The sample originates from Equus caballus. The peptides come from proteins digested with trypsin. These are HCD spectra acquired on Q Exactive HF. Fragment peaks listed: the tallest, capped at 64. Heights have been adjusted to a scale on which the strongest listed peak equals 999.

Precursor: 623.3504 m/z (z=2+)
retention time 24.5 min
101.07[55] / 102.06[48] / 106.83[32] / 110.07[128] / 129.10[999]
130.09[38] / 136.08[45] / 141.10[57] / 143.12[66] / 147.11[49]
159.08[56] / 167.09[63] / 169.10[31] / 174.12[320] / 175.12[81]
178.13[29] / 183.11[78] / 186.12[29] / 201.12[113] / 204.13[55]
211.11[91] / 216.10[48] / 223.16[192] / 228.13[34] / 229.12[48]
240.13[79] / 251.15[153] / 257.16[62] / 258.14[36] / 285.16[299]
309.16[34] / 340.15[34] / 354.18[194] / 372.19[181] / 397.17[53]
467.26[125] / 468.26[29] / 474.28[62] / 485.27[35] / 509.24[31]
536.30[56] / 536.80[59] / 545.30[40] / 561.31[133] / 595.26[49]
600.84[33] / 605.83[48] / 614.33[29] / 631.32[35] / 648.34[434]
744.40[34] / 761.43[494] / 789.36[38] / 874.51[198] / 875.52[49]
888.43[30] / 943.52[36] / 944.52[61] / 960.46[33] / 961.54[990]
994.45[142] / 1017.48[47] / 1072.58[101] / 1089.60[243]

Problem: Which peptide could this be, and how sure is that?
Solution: KGE[Carbamidomethyl]IIVSWTR
Confidence: 85%
Other contenders: none of these (prob. 15%)

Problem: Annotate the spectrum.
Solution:
169.10	b2-17
175.12	y1
186.12	b2
354.18	b3-18
372.19	b3
467.26	b4-18
485.27	b4
631.32	y5-17
648.34	y5
744.40	y6-17
761.43	y6
874.51	y7

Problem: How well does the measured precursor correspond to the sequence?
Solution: Calculated m/z 623.3511 implies an error of -1.2 ppm.

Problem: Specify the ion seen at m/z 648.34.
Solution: m/z: 648.34 | Ion: y5 | Description: the last 5 residues (VSWTR), charge 1+

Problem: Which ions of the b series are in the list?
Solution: b2, b3 and b4.